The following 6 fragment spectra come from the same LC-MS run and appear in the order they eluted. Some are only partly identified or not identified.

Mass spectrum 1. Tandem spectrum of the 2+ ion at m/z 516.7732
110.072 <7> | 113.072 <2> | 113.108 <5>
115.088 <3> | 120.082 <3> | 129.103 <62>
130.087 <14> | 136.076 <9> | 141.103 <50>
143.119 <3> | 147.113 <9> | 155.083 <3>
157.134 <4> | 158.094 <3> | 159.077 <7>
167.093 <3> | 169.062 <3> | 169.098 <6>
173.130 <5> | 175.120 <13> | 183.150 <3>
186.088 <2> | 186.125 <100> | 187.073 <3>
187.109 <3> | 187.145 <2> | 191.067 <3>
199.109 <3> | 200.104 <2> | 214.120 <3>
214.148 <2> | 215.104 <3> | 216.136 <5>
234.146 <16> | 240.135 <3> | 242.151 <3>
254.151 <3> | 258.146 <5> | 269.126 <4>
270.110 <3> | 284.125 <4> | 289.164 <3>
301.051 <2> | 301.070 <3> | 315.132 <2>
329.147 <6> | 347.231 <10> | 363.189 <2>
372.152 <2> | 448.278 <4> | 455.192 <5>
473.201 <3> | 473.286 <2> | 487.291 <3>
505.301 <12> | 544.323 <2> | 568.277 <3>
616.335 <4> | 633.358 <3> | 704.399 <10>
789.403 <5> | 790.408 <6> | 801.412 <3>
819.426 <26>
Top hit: [Carbamidomethyl]-GVDAQGTLSK - 70%; other - 30%
Peak identities: [(186.125, "a2"), (129.103, "y1-H2O"), (819.426, "y8"), (234.146, "y2"), (130.087, "y1-NH3"), (505.301, "y5"), (347.231, "y3"), (704.399, "y7"), (147.113, "y1"), (159.077, "GT internal"), (329.147, "b3"), (216.136, "y2-H2O"), (616.335, "y6-NH3"), (448.278, "y4"), (187.073, "DA internal"), (633.358, "y6"), (187.109, "VD-CO internal"), (158.094, "QG-CO internal"), (214.120, "b2"), (801.412, "y8-H2O"), (215.104, "VD internal"), (487.291, "y5-H2O"), (186.088, "QG internal"), (315.132, "DAQ internal"), (372.152, "DAQG internal"), (200.104, "AQ internal")]

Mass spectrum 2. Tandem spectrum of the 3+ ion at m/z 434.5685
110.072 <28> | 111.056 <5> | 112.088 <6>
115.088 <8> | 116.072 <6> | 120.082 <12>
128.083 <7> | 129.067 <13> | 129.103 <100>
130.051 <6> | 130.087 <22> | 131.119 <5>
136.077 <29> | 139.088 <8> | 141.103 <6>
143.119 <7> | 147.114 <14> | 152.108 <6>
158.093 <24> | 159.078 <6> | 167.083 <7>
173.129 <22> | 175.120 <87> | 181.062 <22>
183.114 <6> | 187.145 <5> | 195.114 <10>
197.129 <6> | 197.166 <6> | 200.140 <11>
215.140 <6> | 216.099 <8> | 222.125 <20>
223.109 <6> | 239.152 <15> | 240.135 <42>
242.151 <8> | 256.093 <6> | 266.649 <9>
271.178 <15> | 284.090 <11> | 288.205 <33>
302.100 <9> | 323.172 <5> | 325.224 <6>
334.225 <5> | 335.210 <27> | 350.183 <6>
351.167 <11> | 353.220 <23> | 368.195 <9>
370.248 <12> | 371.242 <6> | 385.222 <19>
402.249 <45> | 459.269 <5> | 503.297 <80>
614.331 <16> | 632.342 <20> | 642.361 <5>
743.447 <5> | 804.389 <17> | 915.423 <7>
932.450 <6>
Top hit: QKLQD[Carbamidomethyl]ETNLR - 75%; other - 25%
Peak identities: [(175.120, "y1"), (503.297, "y4"), (402.249, "y3"), (240.135, "b2-NH3"), (288.205, "y2"), (158.093, "y1-NH3"), (353.220, "b3-NH3"), (632.342, "y5"), (385.222, "y3-NH3"), (804.389, "y6"), (614.331, "y5-H2O"), (271.178, "y2-NH3"), (239.152, "b2-H2O"), (120.082, "b2-H2O^2"), (370.248, "b3"), (284.090, "D[Carbamidomethyl]E-H2O internal"), (302.100, "D[Carbamidomethyl]E internal"), (216.099, "TN internal"), (242.151, "LQ internal"), (915.423, "y7-NH3"), (112.088, "imm. R-NH3"), (932.450, "y7")]

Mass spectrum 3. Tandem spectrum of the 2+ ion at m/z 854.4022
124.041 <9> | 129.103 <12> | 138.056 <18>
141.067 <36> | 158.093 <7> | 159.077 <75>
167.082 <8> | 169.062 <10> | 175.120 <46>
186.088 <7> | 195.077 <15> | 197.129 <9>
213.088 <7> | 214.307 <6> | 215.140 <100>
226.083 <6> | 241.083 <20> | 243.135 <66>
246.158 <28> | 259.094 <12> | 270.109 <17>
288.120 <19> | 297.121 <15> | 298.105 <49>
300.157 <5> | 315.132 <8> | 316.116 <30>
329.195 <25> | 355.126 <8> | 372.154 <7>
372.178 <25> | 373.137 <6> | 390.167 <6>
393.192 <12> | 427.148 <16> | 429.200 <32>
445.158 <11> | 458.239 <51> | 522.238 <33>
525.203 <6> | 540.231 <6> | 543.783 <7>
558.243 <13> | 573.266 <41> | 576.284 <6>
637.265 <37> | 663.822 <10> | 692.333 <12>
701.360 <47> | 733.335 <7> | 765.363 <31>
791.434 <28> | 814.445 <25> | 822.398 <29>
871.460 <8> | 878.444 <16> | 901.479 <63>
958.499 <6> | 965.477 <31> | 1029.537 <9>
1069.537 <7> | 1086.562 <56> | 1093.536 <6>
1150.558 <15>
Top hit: LEE[Carbamidomethyl]EGQSLKDEM[Oxidation]AR - 40%; LEEE[Carbamidomethyl]GQSLKDEM[Oxidation]AR - 35%; other - 25%
Same sequence; the site is what is uncertain.
Peak identities, assuming the first: [(215.140, "a2"), (243.135, "b2"), (901.479, "y8-CH4SO"), (1086.562, "y10-CH4SO"), (458.239, "y4-CH4SO"), (701.360, "y6-CH4SO"), (175.120, "y1"), (573.266, "y5-CH4SO"), (637.265, "y5"), (522.238, "y4"), (429.200, "b3"), (965.477, "y8"), (765.363, "y6"), (822.398, "precursor-CH4SO^2"), (246.158, "y2"), (329.195, "y3-CH4SO"), (814.445, "y7-CH4SO"), (427.148, "EE[Carbamidomethyl]E-H2O internal"), (878.444, "y7"), (1150.558, "y10"), (297.121, "EGQ-H2O internal"), (558.243, "b4"), (393.192, "y3"), (445.158, "EE[Carbamidomethyl]E internal"), (1029.537, "y9-CH4SO"), (355.126, "E[Carbamidomethyl]EG-H2O internal"), (315.132, "EGQ internal"), (733.335, "y12^2"), (158.093, "y1-NH3"), (540.231, "b4-H2O"), (1093.536, "y9"), (373.137, "E[Carbamidomethyl]EG internal")]

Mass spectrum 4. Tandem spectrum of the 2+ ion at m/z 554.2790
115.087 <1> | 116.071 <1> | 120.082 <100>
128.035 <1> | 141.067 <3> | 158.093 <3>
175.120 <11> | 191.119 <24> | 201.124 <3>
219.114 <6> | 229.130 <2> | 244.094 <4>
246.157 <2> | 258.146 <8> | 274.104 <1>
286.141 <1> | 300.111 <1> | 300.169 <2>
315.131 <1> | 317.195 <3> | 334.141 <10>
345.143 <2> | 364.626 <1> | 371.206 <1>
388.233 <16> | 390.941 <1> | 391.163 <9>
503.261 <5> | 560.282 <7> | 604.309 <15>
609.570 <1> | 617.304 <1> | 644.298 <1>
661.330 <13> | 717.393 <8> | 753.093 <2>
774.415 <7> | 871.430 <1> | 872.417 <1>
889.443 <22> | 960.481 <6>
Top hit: FADLTD[Carbamidomethyl]AAAR - 50%; FAD[Carbamidomethyl]LTDAAAR - 20%; other - 30%
Same sequence; the site is what is uncertain.
Peak identities, assuming the first: [(120.082, "imm. F"), (191.119, "a2"), (889.443, "y8"), (388.233, "y4"), (661.330, "y6"), (175.120, "y1"), (334.141, "b3"), (560.282, "y5"), (774.415, "y7"), (960.481, "y9"), (219.114, "b2"), (244.094, "D[Carbamidomethyl]A internal"), (317.195, "y3"), (158.093, "y1-NH3"), (246.157, "y2"), (229.130, "y2-NH3"), (345.143, "TD[Carbamidomethyl]A internal"), (300.169, "y3-NH3"), (871.430, "y8-H2O"), (371.206, "y4-NH3"), (872.417, "y8-NH3"), (274.104, "TD[Carbamidomethyl] internal"), (315.131, "D[Carbamidomethyl]AA internal"), (644.298, "y6-NH3")]

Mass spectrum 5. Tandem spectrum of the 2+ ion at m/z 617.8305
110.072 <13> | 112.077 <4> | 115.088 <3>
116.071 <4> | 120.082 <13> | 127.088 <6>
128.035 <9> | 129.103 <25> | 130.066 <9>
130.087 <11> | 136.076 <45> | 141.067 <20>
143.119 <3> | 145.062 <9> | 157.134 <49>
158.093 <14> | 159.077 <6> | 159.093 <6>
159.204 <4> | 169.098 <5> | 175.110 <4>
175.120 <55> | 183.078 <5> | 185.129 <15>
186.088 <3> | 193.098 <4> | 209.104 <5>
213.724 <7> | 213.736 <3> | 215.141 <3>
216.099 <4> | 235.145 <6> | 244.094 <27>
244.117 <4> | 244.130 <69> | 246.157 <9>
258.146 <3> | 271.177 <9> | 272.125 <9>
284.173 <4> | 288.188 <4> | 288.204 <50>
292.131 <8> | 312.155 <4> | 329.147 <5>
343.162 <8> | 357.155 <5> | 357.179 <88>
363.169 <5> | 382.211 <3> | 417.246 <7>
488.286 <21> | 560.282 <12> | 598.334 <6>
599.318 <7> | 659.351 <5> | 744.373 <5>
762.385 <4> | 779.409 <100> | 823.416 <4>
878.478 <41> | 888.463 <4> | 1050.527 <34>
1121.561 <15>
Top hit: LAD[Carbamidomethyl]VYQAELR - 90%
Chemical formula: C54H87N15O18
Calculated mass: 1233.6354 Da
From protein: Glial fibrillary acidic protein (GFAP, P14136)
Protein's organism: Homo sapiens
Peak identities: [(779.409, "y6"), (357.179, "b3"), (244.130, "D[Carbamidomethyl]V-CO internal"), (175.120, "y1"), (288.204, "y2"), (157.134, "a2"), (136.076, "imm. Y"), (878.478, "y7"), (1050.527, "y8"), (244.094, "AD[Carbamidomethyl] internal"), (488.286, "y4"), (1121.561, "y9"), (185.129, "b2"), (158.093, "y1-NH3"), (271.177, "y2-NH3"), (272.125, "D[Carbamidomethyl]V internal"), (292.131, "YQ internal"), (343.162, "AD[Carbamidomethyl]V internal"), (417.246, "y3"), (599.318, "y5-NH3"), (598.334, "y5-H2O"), (329.147, "QAE internal"), (363.169, "YQA internal"), (762.385, "y6-NH3"), (216.099, "AD[Carbamidomethyl]-CO internal")]

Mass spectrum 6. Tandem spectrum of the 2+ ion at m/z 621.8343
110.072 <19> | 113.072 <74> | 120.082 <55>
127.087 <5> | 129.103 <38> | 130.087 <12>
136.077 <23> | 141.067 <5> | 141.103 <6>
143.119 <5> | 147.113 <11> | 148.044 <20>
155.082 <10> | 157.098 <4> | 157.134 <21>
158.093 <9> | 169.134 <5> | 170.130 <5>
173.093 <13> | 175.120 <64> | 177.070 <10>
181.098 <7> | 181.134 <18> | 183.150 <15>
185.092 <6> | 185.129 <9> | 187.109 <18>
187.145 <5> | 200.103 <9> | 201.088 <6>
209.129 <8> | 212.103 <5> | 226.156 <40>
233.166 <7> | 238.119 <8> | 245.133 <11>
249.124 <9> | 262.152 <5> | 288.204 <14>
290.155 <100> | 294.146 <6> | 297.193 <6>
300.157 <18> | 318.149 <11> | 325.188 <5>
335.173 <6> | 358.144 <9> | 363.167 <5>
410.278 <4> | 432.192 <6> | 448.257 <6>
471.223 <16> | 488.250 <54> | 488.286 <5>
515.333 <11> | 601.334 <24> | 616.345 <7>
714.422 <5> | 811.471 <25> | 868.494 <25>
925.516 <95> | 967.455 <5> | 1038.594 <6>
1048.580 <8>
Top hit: [Carbamidomethyl]-M[Oxidation]IGGPILPSER - 85%; other - 15%
Chemical formula: C53H91N15O17S
Calculated mass: 1241.6438 Da
From protein: Alpha-aminoadipic semialdehyde dehydrogenase (ALDH7A1, P49419)
Protein's organism: Homo sapiens
Peak identities: [(290.155, "a2"), (925.516, "y9"), (175.120, "y1"), (488.250, "y4"), (868.494, "y8"), (811.471, "y7"), (601.334, "y5"), (471.223, "y4-NH3"), (318.149, "b2"), (155.082, "GP internal"), (177.070, "a1"), (158.093, "y1-NH3"), (185.092, "PS internal"), (1038.594, "y10"), (432.192, "b4"), (127.087, "GP-CO internal"), (714.422, "y6"), (212.103, "GGP internal"), (325.188, "IGGP internal"), (157.098, "PS-CO internal")]

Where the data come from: Species: Homo sapiens. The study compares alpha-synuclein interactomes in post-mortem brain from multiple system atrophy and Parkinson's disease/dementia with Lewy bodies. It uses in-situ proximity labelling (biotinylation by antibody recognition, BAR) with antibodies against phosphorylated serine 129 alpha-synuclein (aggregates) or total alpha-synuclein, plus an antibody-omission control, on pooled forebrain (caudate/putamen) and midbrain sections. BAR proximity biotinylation on striatal and midbrain sections; streptavidin magnetic bead capture; in-gel trypsin digestion; LC-MS/MS on Orbitrap Fusion; quantified by MaxQuant LFQ and Scaffold total normalized spectra. Sample conditions: material: post-mortem brain sections (striatum and midbrain, pooled); extract: streptavidin bead capture of BAR-biotinylated proteins. Protease used: trypsin. Run on Orbitrap Fusion, fragmented with HCD.